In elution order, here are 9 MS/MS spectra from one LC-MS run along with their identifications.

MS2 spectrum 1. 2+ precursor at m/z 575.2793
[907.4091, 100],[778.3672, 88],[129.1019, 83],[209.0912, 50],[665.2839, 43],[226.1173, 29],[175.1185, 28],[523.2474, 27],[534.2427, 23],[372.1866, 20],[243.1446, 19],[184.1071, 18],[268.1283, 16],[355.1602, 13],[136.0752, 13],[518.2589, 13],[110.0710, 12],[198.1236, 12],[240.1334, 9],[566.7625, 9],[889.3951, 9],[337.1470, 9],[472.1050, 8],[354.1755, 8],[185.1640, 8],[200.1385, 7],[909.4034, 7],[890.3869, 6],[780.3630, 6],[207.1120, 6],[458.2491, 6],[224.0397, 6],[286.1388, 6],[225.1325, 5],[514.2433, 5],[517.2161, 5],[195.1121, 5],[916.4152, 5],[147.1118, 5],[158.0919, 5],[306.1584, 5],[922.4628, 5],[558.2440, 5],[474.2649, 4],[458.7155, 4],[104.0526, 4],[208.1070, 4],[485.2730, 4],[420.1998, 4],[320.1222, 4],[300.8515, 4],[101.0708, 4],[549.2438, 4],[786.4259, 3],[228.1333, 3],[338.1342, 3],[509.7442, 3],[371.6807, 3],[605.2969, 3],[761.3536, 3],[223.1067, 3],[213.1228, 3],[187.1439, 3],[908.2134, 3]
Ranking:
- NKELMNNMR (0.99)
Annotated peaks:
175.12	y1 +R
306.16	y2 +M
420.20	y3 +N
534.24	y4 +N
665.28	y5 +M
778.37	y6 +L
907.41	y7 +E
518.26	y8++ +K
243.14	b2 +NK
372.19	b3 +E
485.27	b4 +L
158.09	y1-NH3
517.22	y4-NH3
889.40	y7-H2O
890.39	y7-NH3
509.74	y8-NH3++
225.13	b2-H2O
226.12	b2-NH3
354.18	b3-H2O
355.16	b3-NH3
566.76	precursor-NH3++
104.05	immonium M

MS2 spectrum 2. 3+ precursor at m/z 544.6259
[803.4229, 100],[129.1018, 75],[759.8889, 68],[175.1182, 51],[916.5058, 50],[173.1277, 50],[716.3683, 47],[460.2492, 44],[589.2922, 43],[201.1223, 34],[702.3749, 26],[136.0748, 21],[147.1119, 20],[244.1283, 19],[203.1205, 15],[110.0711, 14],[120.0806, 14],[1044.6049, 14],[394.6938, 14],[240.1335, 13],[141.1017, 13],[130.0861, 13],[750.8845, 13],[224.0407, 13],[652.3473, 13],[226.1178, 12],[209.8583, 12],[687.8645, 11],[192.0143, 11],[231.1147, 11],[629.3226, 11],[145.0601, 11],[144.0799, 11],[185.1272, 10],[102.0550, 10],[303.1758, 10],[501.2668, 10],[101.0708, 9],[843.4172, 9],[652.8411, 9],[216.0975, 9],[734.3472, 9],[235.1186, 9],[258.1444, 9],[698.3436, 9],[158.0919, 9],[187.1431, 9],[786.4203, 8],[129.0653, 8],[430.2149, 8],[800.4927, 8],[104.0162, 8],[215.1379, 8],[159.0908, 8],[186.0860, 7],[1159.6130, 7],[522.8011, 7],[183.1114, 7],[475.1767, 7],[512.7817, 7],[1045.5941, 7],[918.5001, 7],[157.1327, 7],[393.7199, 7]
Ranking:
- ISGAGSDKITIEGVER (0.99)
Annotated peaks:
175.12	y1 +R
460.25	y4 +GVE
589.29	y5 +E
702.37	y6 +I
803.42	y7 +T
916.51	y8 +I
1044.60	y9 +K
522.80	y9++
652.35	y12++ +GSD
687.86	y13++ +A
759.89	y15++ +SG
201.12	b2 +IS
258.14	b3 +G
158.09	y1-NH3
750.88	y15-H2O++
183.11	b2-H2O
240.13	b3-H2O
698.34	b8-H2O
173.13	a2
101.07	int(GA-CO)
129.07	int(GA)
145.06	int(SG)
186.09	int(GAG)
187.14	int(IT-CO)
215.14	int(IT)
216.10	int(SGA)
244.13	int(DK)
102.06	immonium E

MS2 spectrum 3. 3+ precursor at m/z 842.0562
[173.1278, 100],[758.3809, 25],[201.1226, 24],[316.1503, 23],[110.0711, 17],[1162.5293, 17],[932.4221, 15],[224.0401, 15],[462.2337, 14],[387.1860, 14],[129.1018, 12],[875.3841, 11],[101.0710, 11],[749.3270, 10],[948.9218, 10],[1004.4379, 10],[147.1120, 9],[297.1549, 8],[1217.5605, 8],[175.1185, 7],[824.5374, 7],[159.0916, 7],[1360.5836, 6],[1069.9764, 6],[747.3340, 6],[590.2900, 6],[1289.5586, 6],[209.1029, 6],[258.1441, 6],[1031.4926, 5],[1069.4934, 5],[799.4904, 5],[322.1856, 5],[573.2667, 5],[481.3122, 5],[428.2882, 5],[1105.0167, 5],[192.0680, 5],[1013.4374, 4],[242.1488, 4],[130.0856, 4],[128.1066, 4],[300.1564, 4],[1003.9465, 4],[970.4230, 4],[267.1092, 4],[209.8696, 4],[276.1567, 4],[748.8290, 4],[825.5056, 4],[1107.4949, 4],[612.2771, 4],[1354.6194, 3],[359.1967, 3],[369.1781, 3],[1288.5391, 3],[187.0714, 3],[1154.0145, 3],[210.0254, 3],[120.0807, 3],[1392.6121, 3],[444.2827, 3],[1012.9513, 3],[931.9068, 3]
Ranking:
- TVDALQFHEEHGEVC[+71.0371]PAQWEK (0.90)
Annotated peaks:
147.11	y1 +K
276.16	y2 +E
462.23	y3 +W
590.29	y4 +Q
758.38	y6 +PA
932.42	y7 +C[+71.0371]
1031.49	y8 +V
1217.56	y10 +GE
1354.62	y11 +H
875.38	y14++ +HEE
948.92	y15++ +F
1012.95	y16++ +Q
1069.49	y17++ +L
1105.02	y18++ +A
1162.53	y19++ +D
201.12	b2 +TV
316.15	b3 +D
387.19	b4 +A
747.33	b13++
129.10	y1-H2O
130.09	y1-NH3
258.14	y2-H2O
573.27	y4-NH3
1003.95	y16-H2O++
1004.44	y16-NH3++
1154.01	y19-NH3++
369.18	b4-H2O
173.13	a2
187.07	int(DA)
242.15	int(LQ)
267.11	int(HE)
297.15	int(PAQ)
300.16	int(DAL)
612.28	int(PAQWE)
101.07	immonium Q
110.07	immonium H
120.08	immonium F
159.09	immonium W

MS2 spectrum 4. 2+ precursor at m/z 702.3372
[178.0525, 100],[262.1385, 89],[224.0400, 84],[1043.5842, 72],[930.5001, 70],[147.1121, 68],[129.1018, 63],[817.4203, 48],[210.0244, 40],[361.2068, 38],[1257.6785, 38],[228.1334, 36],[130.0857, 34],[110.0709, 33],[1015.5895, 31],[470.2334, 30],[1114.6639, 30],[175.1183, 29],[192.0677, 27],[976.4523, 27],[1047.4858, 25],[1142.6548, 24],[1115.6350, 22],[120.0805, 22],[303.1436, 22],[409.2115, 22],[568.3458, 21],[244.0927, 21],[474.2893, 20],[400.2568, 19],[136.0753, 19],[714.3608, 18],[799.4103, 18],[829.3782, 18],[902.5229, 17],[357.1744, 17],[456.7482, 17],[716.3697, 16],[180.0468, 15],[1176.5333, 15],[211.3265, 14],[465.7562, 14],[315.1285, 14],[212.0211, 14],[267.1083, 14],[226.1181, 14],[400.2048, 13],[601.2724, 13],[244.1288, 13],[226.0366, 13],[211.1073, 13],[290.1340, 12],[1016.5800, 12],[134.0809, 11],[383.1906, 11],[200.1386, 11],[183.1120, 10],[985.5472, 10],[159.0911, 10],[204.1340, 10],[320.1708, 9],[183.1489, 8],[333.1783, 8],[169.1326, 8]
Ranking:
- INEAFDLMHEGK (0.99)
Annotated peaks:
147.11	y1 +K
204.13	y2 +G
333.18	y3 +E
470.23	y4 +H
601.27	y5 +M
714.36	y6 +L
829.38	y7 +D
976.45	y8 +F
1047.49	y9 +A
1176.53	y10 +E
228.13	b2 +IN
357.17	b3 +E
129.10	y1-H2O
130.09	y1-NH3
211.11	b2-NH3
200.14	a2
315.13	int(NEA)
110.07	immonium H
120.08	immonium F
Another precursor seems to contribute: YRVPAETLLVDK, charge 2, m/z 702.40; its peaks: y2 262.14, b2 320.17, y3 361.21, y4 474.29, b6 716.37, b7 817.42, b8 930.50, y9 985.55, b9 1043.58, b10 1142.65, b11 1257.68

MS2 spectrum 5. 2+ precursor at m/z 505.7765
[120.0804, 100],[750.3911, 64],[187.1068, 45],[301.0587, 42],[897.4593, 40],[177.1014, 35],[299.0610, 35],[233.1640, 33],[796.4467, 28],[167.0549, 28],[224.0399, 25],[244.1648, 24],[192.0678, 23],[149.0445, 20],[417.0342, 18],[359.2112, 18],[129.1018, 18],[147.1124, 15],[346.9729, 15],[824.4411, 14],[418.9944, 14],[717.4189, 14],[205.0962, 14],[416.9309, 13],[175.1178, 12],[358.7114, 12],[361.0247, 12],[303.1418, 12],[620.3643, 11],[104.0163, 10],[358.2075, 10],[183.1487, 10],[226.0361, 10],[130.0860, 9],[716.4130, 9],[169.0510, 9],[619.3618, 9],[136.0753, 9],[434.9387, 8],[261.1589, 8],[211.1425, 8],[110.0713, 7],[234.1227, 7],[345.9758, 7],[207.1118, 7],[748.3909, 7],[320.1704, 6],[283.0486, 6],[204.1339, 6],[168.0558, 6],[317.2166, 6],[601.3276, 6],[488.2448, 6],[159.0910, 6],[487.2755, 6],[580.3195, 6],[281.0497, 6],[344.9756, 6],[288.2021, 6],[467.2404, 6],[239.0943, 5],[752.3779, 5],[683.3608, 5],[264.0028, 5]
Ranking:
- IFYRPFPA (0.95)
Annotated peaks:
187.11	y2 +PA
750.39	y6
897.46	y7 +F
261.16	b2 +IF
580.32	b4 +YR
824.44	b6 +PF
233.16	a2
796.45	a6
467.24	int(FYR)
120.08	immonium F
136.08	immonium Y

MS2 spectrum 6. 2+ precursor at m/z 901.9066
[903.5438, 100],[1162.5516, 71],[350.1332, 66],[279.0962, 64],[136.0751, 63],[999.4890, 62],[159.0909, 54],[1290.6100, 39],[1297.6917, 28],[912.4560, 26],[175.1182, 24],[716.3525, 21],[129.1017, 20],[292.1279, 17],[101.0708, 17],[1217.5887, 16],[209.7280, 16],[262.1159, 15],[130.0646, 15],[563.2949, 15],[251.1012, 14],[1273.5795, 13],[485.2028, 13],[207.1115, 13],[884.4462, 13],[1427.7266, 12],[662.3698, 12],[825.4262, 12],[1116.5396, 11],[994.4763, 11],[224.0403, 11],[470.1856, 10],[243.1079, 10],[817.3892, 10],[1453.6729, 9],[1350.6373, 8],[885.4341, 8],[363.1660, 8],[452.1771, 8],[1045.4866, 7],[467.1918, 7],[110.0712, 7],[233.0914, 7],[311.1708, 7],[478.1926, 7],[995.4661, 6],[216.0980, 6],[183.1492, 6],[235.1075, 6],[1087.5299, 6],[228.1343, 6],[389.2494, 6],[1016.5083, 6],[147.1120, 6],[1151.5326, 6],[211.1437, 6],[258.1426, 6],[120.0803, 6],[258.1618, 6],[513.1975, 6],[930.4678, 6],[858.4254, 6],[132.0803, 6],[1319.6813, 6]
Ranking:
- YDAYQYSSYVC[+71.0371]TLR (0.90)
Annotated peaks:
175.12	y1 +R
389.25	y3 +TL
563.29	y4 +C[+71.0371]
825.43	y6 +YV
912.46	y7 +S
999.49	y8 +S
1162.55	y9 +Y
1290.61	y10 +Q
1453.67	y11 +Y
279.10	b2 +YD
350.13	b3 +A
513.20	b4 +Y
1273.58	y10-NH3
251.10	a2
485.20	a4
207.11	int(AY-CO)
235.11	int(AY)
292.13	int(YQ)
363.17	int(AYQ)
478.19	int(DAYQ)
101.07	immonium Q
136.08	immonium Y

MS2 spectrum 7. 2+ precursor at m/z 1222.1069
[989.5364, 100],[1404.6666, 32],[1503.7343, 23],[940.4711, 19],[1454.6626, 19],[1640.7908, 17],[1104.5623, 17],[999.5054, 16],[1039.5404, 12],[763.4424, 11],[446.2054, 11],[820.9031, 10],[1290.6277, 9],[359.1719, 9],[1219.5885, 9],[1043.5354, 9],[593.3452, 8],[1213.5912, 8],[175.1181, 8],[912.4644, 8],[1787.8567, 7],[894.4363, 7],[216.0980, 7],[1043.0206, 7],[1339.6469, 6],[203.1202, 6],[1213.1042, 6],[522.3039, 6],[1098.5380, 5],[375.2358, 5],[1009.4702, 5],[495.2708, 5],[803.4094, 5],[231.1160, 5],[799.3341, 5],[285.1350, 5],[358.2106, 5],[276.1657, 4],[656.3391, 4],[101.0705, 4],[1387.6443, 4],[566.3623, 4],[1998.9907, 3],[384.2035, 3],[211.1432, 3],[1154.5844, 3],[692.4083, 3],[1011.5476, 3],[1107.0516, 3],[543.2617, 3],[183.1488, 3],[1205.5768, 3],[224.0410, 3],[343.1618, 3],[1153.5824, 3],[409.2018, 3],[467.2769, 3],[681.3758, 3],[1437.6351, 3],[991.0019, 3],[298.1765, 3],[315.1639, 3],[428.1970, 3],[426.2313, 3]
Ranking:
- MVQSPIFHVNADDPEAVAFVTR (0.99)
Annotated peaks:
175.12	y1 +R
276.17	y2 +T
375.24	y3 +V
522.30	y4 +F
593.35	y5 +A
692.41	y6 +V
763.44	y7 +A
989.54	y9 +PE
1104.56	y10 +D
1219.59	y11 +D
1290.63	y12 +A
1404.67	y13 +N
1503.73	y14 +V
1640.79	y15 +H
820.90	y15++
1787.86	y16 +F
894.44	y16++
999.51	y18++ +PI
1043.02	y19++ +S
1107.05	y20++ +Q
231.12	b2 +MV
359.17	b3 +Q
446.21	b4 +S
543.26	b5 +P
656.34	b6 +I
803.41	b7 +F
940.47	b8 +H
1039.54	b9 +V
1153.58	b10 +N
1339.65	b12 +AD
1454.66	b13 +D
358.21	y3-NH3
1387.64	y13-NH3
991.00	y18-NH3++
1098.54	y20-NH3++
428.20	b4-H2O
1437.64	b13-NH3
203.12	a2
1011.55	a9
1213.10	precursor-H2O++
1213.59	precursor-NH3++
183.15	int(PI-CO)
211.14	int(PI)
216.10	int(QS)
285.14	int(FH)
298.18	int(SPI)
315.16	int(VQS)
384.20	int(FHV)
426.23	int(QSPI)
495.27	int(PIFH)
101.07	immonium Q
1154.58	b10 isotope

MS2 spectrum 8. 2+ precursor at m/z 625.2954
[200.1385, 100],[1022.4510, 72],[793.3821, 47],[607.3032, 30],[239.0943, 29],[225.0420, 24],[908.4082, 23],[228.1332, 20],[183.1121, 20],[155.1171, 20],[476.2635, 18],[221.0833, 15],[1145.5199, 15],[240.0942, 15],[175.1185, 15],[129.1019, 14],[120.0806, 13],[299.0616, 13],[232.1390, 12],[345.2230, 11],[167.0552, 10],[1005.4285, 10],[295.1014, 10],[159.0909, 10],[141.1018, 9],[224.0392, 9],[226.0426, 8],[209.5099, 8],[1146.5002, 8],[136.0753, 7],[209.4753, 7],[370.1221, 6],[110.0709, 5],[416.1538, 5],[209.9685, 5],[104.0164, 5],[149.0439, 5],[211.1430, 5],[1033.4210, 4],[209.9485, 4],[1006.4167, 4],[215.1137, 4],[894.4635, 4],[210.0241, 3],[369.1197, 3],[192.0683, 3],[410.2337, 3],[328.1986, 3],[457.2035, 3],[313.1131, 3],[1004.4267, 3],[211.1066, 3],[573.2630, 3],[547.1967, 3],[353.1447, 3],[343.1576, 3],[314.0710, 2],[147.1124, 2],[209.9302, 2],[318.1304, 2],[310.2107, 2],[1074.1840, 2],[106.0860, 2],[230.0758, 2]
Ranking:
- NINDWMMLGR (0.99)
Annotated peaks:
175.12	y1 +R
232.14	y2 +G
345.22	y3 +L
476.26	y4 +M
607.30	y5 +M
793.38	y6 +W
908.41	y7 +D
1022.45	y8 +N
228.13	b2 +NI
457.20	b4 +ND
215.11	y2-NH3
328.20	y3-NH3
1005.43	y8-NH3
211.11	b2-NH3
200.14	a2
230.08	int(ND)
343.16	int(IND)
416.15	int(NDW)
547.20	int(NDWM)
159.09	immonium W

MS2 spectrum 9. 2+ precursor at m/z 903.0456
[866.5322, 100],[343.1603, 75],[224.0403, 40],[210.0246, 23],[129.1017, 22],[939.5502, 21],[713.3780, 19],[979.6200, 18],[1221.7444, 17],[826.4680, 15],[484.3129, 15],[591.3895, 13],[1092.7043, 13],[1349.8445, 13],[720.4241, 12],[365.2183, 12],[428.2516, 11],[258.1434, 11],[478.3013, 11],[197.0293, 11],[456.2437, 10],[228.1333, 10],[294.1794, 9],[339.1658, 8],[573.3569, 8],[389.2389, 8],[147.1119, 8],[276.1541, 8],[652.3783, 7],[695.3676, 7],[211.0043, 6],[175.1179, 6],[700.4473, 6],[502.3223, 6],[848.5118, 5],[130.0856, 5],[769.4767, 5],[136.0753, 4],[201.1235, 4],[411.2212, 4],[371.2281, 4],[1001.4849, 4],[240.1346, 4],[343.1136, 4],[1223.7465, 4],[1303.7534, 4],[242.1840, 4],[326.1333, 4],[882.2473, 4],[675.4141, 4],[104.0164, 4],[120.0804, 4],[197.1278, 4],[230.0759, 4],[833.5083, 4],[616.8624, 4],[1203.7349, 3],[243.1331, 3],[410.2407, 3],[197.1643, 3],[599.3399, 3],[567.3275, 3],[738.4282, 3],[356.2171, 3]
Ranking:
- INDIKELLPPVALLEK (0.99)
Annotated peaks:
147.11	y1 +K
276.15	y2 +E
389.24	y3 +L
502.32	y4 +L
573.36	y5 +A
769.48	y7 +PV
866.53	y8 +P
979.62	y9 +L
1092.70	y10 +L
1221.74	y11 +E
1349.84	y12 +K
675.41	y12++
228.13	b2 +IN
343.16	b3 +D
456.24	b4 +I
713.38	b6 +KE
826.47	b7 +L
939.55	b8 +L
567.33	b10++ +PP
616.86	b11++ +V
1303.75	b12 +A
652.38	b12++
129.10	y1-H2O
130.09	y1-NH3
258.14	y2-H2O
371.23	y3-H2O
484.31	y4-H2O
848.51	y8-H2O
1203.73	y11-H2O
326.13	b3-NH3
695.37	b6-H2O
428.25	a4
197.13	int(PV)
230.08	int(ND)
242.18	int(IK)
243.13	int(EL)
294.18	int(PPV)
356.22	int(ELL)
365.22	int(PPVA)
478.30	int(PPVAL)

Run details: The enzyme used for digestion was trypsin. Instrument used: Q Exactive HF.